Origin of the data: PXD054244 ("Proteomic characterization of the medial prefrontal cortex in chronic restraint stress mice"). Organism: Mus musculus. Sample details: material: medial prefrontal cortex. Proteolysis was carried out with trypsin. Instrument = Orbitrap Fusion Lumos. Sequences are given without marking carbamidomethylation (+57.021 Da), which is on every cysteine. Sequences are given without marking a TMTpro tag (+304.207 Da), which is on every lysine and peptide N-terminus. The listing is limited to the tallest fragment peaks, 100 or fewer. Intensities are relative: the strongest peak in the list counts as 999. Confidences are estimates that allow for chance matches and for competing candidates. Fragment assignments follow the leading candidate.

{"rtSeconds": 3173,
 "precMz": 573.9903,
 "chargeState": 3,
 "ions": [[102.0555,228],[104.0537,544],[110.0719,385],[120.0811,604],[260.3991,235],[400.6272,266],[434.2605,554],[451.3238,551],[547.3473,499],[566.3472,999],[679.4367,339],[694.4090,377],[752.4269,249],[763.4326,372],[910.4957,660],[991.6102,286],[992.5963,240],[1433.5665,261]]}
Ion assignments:
imm. E: 102.0555
imm. M: 104.0537
imm. F: 120.0811
b1: 434.2605
y1: 451.3238
b2: 547.3473
y2: 566.3472
y3: 679.4367
b3: 694.4090
b4-H2O: 763.4326
b5: 910.4957
Candidate sequences:
1. ELFSEMLDK [99%]
Mods: only the fixed ones; Chemical formula: C65[13C]14H128N12[15N]4O23S; Monoisotopic mass: 1718.9410 Da; Mass error: +4.7 ppm; Order not shown by the fragments: S4-E5